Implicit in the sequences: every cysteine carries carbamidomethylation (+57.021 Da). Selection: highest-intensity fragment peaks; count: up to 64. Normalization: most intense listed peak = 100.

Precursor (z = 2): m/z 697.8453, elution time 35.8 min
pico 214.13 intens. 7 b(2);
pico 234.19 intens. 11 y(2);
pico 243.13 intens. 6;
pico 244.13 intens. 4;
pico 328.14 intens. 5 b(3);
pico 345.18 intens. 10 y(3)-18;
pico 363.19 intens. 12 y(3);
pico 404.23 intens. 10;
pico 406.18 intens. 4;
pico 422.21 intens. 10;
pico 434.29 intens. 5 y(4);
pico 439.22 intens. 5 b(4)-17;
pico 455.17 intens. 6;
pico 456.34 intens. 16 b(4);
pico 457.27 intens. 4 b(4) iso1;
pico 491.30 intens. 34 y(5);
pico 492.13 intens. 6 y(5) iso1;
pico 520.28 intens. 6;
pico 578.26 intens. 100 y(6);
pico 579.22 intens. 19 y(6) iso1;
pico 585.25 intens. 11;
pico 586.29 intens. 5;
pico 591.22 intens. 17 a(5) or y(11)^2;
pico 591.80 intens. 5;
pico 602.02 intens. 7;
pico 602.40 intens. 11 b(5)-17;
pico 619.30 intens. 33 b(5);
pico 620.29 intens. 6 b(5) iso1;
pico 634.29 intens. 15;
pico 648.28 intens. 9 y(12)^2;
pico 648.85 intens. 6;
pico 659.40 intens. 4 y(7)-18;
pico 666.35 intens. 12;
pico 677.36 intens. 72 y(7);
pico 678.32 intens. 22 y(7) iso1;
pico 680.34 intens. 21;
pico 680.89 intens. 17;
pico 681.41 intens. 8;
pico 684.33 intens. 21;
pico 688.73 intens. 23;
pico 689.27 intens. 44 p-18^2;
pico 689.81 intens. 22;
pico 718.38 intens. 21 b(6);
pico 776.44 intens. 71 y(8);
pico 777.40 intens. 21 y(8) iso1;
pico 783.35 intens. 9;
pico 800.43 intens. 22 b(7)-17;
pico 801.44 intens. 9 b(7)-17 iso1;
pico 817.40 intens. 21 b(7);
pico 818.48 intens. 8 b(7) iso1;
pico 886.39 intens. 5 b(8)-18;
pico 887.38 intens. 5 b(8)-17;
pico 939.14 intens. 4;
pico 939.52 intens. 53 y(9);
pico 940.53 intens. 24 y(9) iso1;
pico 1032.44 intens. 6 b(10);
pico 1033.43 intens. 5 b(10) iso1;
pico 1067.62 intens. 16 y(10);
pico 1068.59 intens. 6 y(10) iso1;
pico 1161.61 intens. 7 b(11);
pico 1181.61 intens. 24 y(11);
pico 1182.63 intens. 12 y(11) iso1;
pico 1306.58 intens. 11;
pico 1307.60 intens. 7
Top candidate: VNNQYVVSGAESK (99%)
Chemical formula: C59H95N17O22
Error: -5.5 ppm
Backbone bonds with an ion: 11 of 12

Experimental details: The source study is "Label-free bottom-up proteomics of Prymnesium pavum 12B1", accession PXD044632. Sample from Prymnesium parvum. Experimental condition: strain: 12B1; material: lyophilized cell pellet; extract: tryptic peptides (urea/SDS lysate). The proteins had been digested by trypsin. Mass spectrometer: Orbitrap Fusion. Fragmentation method: CID. Low-resolution MS/MS; allow 0.5 m/z on fragment masses.